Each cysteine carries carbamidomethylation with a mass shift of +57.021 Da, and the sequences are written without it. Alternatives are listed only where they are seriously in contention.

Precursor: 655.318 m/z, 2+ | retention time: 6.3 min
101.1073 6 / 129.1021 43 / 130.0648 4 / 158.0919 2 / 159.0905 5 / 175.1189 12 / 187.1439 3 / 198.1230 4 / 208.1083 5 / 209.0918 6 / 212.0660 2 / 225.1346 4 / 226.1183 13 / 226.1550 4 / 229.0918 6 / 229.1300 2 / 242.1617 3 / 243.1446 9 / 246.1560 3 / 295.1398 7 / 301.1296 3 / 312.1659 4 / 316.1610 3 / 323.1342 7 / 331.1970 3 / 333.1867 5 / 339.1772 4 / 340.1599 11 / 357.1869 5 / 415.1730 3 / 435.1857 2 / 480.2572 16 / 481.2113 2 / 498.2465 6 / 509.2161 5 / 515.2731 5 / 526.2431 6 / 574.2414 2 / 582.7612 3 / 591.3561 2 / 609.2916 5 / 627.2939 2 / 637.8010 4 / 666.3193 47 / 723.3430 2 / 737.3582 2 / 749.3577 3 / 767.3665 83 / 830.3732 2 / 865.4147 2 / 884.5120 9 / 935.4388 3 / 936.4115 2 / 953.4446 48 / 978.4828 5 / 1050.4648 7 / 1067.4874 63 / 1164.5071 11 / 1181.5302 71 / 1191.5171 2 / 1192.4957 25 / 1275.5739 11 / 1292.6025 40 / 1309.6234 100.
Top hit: KNNWTGEFSAR [very high]
PTMs: none
Calculated monoisotopic mass: 1308.6211 Da
Explained intensity: 72%
Backbone bonds with an ion: 10 of 10
Observed mass: 1308.621 Da
Residues the ladder does not order: none
Annotation:
parent	1309.6234
y7	767.3665
y10	1181.5302
y9	1067.4874
y8	953.4446
y6	666.3193
y4	480.2572
b2-NH3	226.1183
y1	175.1189
y10-NH3	1164.5071
b3-NH3	340.1599
b2	243.1446
y9-NH3	1050.4648
b4-NH3	526.2431
a1	101.1073
NN internal	229.0918
b3	357.1869
y5	609.2916
y3	333.1867
immonium W	159.0905
b2-H2O	225.1346
b3-H2O	339.1772
y3-NH3	316.1610
y7-H2O	749.3577
NNW internal	415.1730
NW internal	301.1296
y10-NH3^2	582.7612
y2	246.1560
y8-H2O	935.4388
y2-NH3	229.1300
y1-NH3	158.0919
b7	830.3732
TGEF internal	435.1857
y8-NH3	936.4115

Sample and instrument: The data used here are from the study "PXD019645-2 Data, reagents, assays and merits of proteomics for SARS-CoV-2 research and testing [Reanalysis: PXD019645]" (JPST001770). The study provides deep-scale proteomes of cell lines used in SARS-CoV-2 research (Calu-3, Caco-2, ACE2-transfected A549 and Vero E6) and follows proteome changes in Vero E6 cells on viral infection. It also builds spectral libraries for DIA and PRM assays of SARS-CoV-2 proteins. Digestion enzyme: trypsin. Measurements were performed with Orbitrap Fusion Lumos as the instrument.